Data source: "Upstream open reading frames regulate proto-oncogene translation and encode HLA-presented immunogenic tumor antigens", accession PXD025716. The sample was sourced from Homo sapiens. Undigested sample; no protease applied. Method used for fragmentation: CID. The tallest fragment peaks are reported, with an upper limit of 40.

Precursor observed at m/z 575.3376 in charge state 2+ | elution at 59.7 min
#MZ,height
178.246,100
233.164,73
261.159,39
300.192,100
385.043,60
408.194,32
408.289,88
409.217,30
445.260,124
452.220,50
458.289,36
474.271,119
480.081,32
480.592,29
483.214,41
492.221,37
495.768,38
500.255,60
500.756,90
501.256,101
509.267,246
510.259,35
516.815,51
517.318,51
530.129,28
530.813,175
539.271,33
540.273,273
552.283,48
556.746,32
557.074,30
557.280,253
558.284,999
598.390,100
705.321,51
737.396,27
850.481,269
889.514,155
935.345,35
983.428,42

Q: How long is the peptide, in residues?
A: Residue count: 10.

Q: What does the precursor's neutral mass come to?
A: Neutral mass: 1148.661 Da; formula: (m/z − 1.00728) × 2.

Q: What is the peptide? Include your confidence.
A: {"FIYQGKIPIA": 0.99}

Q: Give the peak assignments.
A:
850.481	b7
530.813	b9++
889.514	y8
445.260	y8++
474.271	b8++
300.192	y3
598.390	y6
233.164	a2
552.283	b4
261.159	b2
737.396	b6

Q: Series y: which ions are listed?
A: y3, y6 and y8.

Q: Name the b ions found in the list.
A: b2, b4, b6, b7, b8 and b9.